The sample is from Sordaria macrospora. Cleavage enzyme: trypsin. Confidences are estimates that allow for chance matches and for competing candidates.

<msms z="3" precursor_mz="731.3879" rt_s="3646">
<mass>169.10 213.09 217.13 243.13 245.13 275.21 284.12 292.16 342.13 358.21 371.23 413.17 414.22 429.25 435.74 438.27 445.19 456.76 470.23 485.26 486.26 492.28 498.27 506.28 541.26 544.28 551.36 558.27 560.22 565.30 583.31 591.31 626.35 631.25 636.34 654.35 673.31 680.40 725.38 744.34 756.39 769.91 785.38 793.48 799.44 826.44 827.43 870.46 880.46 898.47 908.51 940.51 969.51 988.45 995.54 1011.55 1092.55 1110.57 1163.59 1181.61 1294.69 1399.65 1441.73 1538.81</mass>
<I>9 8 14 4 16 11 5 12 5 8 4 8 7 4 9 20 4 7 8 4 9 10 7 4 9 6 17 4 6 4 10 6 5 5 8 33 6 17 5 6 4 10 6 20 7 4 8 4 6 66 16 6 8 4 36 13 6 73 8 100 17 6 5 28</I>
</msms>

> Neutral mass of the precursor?
2191.142 Da, from (m/z − 1.00728) × 3.

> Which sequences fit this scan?
APDEKIPFIADSDLEIYKK
Match confidence: near certain

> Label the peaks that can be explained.
1181.61 y10 | 1110.57 y9 | 898.47 b8 | 995.54 y8 | 654.35 b6 | 1538.81 y13 | 793.48 y6 | 438.27 y3 | 680.40 y5 | 551.36 y4 | 1294.69 y11 | 245.13 internal PF | 908.51 y7 | 217.13 internal PF-CO | 1011.55 b9 | 292.16 internal YK | 275.21 y2 | 583.31 internal PDEKI | 769.91 y13^2 | 541.26 b5 | 169.10 b2 | 486.26 internal DEKI | 1163.59 y10-H2O | 213.09 internal PD | 470.23 internal PDEK | 636.34 b6-H2O | 413.17 b4 | 358.21 internal IPF | 498.27 y8^2 | 544.28 internal PFIAD | 591.31 y10^2 | 1092.55 y9-H2O | 880.46 b8-H2O | 725.38 parent-H2O^3 | 342.13 internal PDE | 284.12 b3 | 626.35 a6 | 506.28 b9^2 | 429.25 internal PFIA | 243.13 internal LE | 826.44 y14^2 | 445.19 internal SDLE | 371.23 internal EKI

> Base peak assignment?
Peak at m/z 1181.61, assigned y10: the last 10 residues (ADSDLEIYKK), charge 1+.

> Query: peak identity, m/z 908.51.
The peak at m/z 908.51 is the ion y7, which here means the last 7 residues (DLEIYKK), charge 1+.

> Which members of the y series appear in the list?
y2, y3, y4, y5, y6, y7, y8, y9, y10, y11, y13 and y14.